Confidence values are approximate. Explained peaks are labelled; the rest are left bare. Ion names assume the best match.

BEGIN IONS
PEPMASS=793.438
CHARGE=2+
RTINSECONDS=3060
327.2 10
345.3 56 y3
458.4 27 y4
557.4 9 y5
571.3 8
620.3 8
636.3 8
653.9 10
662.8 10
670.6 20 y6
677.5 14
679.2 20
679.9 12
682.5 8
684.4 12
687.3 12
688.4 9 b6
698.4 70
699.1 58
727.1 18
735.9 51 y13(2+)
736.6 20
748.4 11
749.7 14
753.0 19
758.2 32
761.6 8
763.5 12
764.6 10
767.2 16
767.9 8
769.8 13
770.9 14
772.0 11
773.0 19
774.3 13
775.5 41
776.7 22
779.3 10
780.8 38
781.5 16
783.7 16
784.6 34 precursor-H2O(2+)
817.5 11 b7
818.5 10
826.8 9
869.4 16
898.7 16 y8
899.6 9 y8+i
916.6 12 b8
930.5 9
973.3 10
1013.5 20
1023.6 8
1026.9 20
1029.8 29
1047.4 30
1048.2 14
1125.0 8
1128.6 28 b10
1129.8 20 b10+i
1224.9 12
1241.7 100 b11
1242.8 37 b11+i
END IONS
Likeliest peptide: DLSEDKEVIVIPTK
Confidence: 99%
Modifications: none
Formula: C70H120N16O25
Theoretical neutral mass: 1584.8611 Da
Matched intensity: 34%
Cleavages seen: 7 of 13
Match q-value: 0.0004
Source protein: DhaL domain-containing protein (SAMN02745229_02239, A0A1M5ZGR2)
Protein positions: 464-477
Organism: Butyrivibrio fibrisolvens
Residues the ladder does not order: L2-K6, P12-K14

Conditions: Proteolysis: trypsin. Fragmentation was done with CID. The fragment scans are low resolution (about ±0.5 m/z).